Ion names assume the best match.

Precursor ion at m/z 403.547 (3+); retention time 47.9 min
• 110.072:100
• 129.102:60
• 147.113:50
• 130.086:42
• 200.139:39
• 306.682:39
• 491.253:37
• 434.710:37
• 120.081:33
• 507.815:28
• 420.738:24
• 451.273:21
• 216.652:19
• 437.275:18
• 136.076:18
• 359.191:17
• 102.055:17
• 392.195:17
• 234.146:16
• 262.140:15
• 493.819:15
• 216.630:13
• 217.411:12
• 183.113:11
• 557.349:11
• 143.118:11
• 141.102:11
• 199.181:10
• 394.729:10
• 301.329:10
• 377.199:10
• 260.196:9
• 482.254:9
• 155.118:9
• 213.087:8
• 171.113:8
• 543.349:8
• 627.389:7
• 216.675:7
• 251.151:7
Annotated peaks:
* 120.081 = F immonium
* 129.102 = y1-H2O+
* 130.086 = y1-NH3+
* 147.113 = y1+
* 200.139 = a2+
* 234.146 = y2+
* 306.682 = b5++
* 377.199 = y6++
* 434.710 = y7++
* 482.254 = y4+
* 491.253 = y8++
Proposed sequence: NLLDRDTFSK 0.99
Theoretical neutral mass: 1207.6197 Da
Intensity explained: 44%
Bond coverage: 7 of 9
Source protein: Copine-8 (Cpne8, Q9DC53)
Order not fixed by the main ion series: N1-L2, T7-F8

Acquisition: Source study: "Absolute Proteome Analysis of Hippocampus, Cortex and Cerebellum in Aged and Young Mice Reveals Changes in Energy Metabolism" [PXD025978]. Material from Mus musculus was analysed. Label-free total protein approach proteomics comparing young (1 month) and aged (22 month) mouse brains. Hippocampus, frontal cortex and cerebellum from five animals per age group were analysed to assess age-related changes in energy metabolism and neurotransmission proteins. Experimental condition: strain: C57BL/10J; extract: SDS lysate, MED FASP LysC and trypsin digest. Digestion was done with trypsin. Recorded with HCD fragmentation (instrument: Q Exactive HF).